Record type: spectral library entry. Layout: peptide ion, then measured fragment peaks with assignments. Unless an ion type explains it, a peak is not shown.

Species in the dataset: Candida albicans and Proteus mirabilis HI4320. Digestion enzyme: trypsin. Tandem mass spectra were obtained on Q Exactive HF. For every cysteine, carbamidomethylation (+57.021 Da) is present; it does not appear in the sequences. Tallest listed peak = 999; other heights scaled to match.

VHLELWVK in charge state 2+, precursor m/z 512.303
129.102 / 998 [y1-H2O]
130.087 / 905 [y1-NH3]
147.113 / 856 [y1]
159.092 / 999 [W immonium]
209.140 / 313 [a2]
237.135 / 979 [b2]
246.182 / 314 [y2]
350.217 / 150 [b3]
356.218 / 430 [internal-LEL]
380.195 / 254 [internal-HLE]
432.261 / 274 [y3]
479.262 / 232 [b4]
493.280 / 226 [internal-HLEL]
592.342 / 176 [b5]
778.419 / 196 [b6]
Chance of being right: 0.99

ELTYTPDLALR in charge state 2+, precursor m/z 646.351
136.076 / 665 [Y immonium]
157.133 / 192 [internal-LA-CO]
175.119 / 399 [y1]
185.128 / 70 [internal-LA]
213.087 / 176 [internal-PD]
215.139 / 852 [a2]
225.123 / 179 [b2-H2O]
237.123 / 414 [internal-TY-CO]
243.133 / 219 [b2]
247.107 / 80 [internal-TY-H2O]
265.118 / 193 [internal-TY]
326.171 / 351 [b3-H2O]
397.211 / 118 [internal-PDLA]
472.325 / 716 [y4]
587.350 / 88 [y5]
684.405 / 999 [y6]
785.453 / 326 [y7]
948.517 / 290 [y8]
1049.571 / 281 [y9]
Chance of being right: 0.99

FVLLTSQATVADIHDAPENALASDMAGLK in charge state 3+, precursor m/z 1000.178
120.081 / 564 [F immonium]
129.102 / 73 [y1-H2O]
130.086 / 56 [y1-NH3]
147.113 / 98 [y1]
199.180 / 139 [internal-LL-CO]
213.160 / 62 [internal-VL]
215.139 / 79 [internal-LT]
216.098 / 64 [internal-SQ]
219.149 / 765 [a2]
227.175 / 118 [internal-LL]
247.144 / 999 [b2]
253.094 / 77 [internal-HD]
287.135 / 47 [internal-SQA]
310.213 / 56 [internal-LLT-H2O]
317.218 / 161 [y3]
324.131 / 47 [internal-HDA]
328.223 / 79 [internal-LLT]
360.228 / 423 [b3]
366.176 / 59 [internal-DIH]
387.186 / 48 [internal-TVAD]
388.186 / 72 [y8-NH3++]
388.255 / 120 [y4]
437.213 / 52 [internal-ADIH]
519.296 / 155 [y5]
634.325 / 70 [y6]
721.356 / 156 [y7]
792.392 / 151 [y8]
905.482 / 80 [y9]
976.520 / 51 [y10]
1316.651 / 220 [y13]
1387.687 / 112 [y14]
1502.725 / 96 [y15]
1639.773 / 105 [y16]
Chance of being right: 0.99

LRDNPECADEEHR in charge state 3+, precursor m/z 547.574
133.043 / 138 [C(cam) immonium]
175.119 / 557 [y1]
312.178 / 255 [y2]
385.221 / 223 [b3]
441.223 / 196 [y3]
499.261 / 999 [b4]
570.267 / 274 [y4]
685.293 / 274 [y5]
697.362 / 179 [a6]
725.358 / 272 [b6]
Chance of being right: 0.99

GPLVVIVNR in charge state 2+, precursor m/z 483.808
127.087 / 684 [a2]
155.082 / 999 [b2]
158.092 / 91 [y1-NH3]
175.119 / 409 [y1]
183.150 / 131 [internal-PL-CO]
185.166 / 150 [internal-LV-CO]
199.145 / 79 [internal-VV]
211.144 / 169 [internal-PL]
213.159 / 142 [internal-LV]
240.171 / 125 [a3]
268.165 / 362 [b3]
272.136 / 197 [y2-NH3]
289.160 / 92 [y2]
312.229 / 115 [internal-LVV]
371.204 / 87 [y3-NH3]
388.232 / 141 [y3]
501.316 / 323 [y4]
600.383 / 698 [y5]
699.453 / 535 [y6]
812.529 / 256 [y7]
Chance of being right: 0.99

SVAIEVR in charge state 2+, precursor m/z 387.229
143.118 / 24 [internal-VA-CO]
157.134 / 134 [internal-AI-CO]
158.093 / 90 [y1-NH3]
159.113 / 999 [a2]
169.097 / 17 [b2-H2O]
171.112 / 15 [internal-VA]
175.119 / 251 [y1]
185.129 / 100 [internal-AI]
187.108 / 135 [b2]
215.139 / 17 [internal-IE-CO]
243.135 / 15 [internal-IE]
257.159 / 75 [y2-NH3]
274.187 / 306 [y2]
314.169 / 73 [internal-AIE]
403.230 / 100 [y3]
516.313 / 102 [y4]
587.351 / 486 [y5]
Chance of being right: 0.99